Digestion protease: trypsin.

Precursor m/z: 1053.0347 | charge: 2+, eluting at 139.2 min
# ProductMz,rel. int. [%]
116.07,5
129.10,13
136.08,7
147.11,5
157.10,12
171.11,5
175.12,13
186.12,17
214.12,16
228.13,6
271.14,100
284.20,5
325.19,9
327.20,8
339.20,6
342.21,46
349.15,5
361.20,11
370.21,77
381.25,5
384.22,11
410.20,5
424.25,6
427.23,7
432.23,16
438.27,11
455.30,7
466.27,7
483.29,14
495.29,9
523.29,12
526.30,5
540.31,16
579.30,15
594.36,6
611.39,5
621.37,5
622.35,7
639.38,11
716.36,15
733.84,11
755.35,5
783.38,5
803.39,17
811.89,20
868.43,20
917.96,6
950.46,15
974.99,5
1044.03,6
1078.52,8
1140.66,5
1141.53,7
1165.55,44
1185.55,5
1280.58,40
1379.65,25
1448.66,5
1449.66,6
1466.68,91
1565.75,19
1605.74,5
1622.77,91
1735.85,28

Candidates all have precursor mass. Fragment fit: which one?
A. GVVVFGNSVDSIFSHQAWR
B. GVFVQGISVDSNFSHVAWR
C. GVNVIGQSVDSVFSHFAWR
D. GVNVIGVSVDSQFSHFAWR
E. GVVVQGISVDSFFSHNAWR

Candidate D. How many b and y ions does each candidate match? 5 for A, 5 for B, 20 for C, 27 for D and 11 for E.

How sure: 99%
Identified fragments:
- a2, 129.10
- b2, 157.10
- internal IG, 171.11
- y1, 175.12
- internal VN-CO, 186.12
- internal VN, 214.12
- b3, 271.14
- internal NVI, 327.20
- a4, 342.21
- y2, 361.20
- b4, 370.21
- internal NVIG, 384.22
- y3, 432.23
- a5, 455.30
- b5-NH3, 466.27
- b5, 483.29
- b6-NH3, 523.29
- b6, 540.31
- y4, 579.30
- a7, 611.39
- b7-H2O, 621.37
- b7-NH3, 622.35
- b7, 639.38
- y5, 716.36
- y12++, 733.84
- y13++, 783.38
- y6, 803.39
- y14++, 811.89
- y15++, 868.43
- y16++, 917.96
- y7, 950.46
- y17++, 974.99
- precursor-H2O++, 1044.03
- y8, 1078.52
- y9, 1165.55
- y10, 1280.58
- y11, 1379.65
- y12-H2O, 1448.66
- y12-NH3, 1449.66
- y12, 1466.68
- y13, 1565.75
- y14-NH3, 1605.74
- y14, 1622.77
- y15, 1735.85